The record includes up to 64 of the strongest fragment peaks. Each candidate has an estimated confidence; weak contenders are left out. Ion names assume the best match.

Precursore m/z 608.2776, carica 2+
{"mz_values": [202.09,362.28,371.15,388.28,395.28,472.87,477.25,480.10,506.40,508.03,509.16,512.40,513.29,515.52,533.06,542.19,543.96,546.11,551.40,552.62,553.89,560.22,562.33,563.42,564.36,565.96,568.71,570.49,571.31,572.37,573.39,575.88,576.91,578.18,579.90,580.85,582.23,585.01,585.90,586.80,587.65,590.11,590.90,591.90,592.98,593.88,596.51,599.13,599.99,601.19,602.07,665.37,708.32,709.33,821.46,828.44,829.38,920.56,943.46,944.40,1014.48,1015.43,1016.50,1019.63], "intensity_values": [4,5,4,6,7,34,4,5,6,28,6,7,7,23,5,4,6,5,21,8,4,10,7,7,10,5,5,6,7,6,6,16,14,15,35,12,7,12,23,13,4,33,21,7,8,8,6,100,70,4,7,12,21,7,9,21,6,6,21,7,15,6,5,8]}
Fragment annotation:
b2: 202.09
y3: 362.28
b4-17: 371.15
b4: 388.28
y9^2+: 508.03
y10^2+ or b5: 551.40
parent-18^2+: 599.13
y6: 665.37
b7-17: 708.32
b7-17 M+1: 709.33
y7: 828.44
y7 M+1: 829.38
y8: 943.46
y8 M+1: 944.40
y9: 1014.48
y9 M+1: 1015.43
Candidate: NSADYSSESKK
P(correct): 99%
PTMs: none | Precursor error: -0.7 ppm | Share of listed intensity explained: 34% | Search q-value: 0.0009 | Measured neutral mass: 1214.541 Da | Order not shown by the fragments: N1-S2, S6-E8, S9-K11

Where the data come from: Conditions of this sample: run type: standard; material: synthetic tryptic peptide pool. Precursors were fragmented using CID; instrument: Orbitrap Fusion ETD. Fragments were measured at unit resolution, so match them within 0.5 m/z. The sample consists of synthetic peptides.